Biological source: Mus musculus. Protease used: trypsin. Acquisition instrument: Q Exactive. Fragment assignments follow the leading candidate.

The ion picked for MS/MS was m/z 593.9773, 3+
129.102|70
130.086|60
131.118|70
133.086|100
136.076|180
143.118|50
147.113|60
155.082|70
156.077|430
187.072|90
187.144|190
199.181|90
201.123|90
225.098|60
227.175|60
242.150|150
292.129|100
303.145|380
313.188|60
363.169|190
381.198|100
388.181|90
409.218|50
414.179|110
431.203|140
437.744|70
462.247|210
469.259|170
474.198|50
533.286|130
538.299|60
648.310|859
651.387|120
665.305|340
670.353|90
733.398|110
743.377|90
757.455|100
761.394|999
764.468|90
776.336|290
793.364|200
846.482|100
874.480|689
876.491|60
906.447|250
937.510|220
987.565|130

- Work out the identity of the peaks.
  156.08 y1 +H, 303.15 y2 +F, 431.20 y3 +Q, 665.31 y5 +AY, 793.36 y6 +Q, 906.45 y7 +L, 462.25 b5, 533.29 b6 +A, 648.31 b7 +D, 761.39 b8 +L, 381.20 b8^2+, 874.48 b9 +L, 437.74 b9^2+, 987.57 b10 +L, 414.18 y3-NH3, 776.34 y6-NH3, 743.38 b8-H2O, 733.40 a8, 846.48 a9, 155.08 int(GP), 187.07 int(AD), 199.18 int(LL-CO), 227.18 int(LL), 242.15 int(LQ), 292.13 int(YQ), 313.19 int(LQA), 363.17 int(QAY), 136.08 Y immonium

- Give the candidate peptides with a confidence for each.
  {"HGPAVADLLLQAYQFH": 0.99}

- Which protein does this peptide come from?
  BTB/POZ domain-containing protein 17 (Btbd17, Q9DB72), residues 278 to 293.

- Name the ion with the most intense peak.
  Assignment for m/z 761.394: b8, i.e. the first 8 residues (HGPAVADL), charge 1+.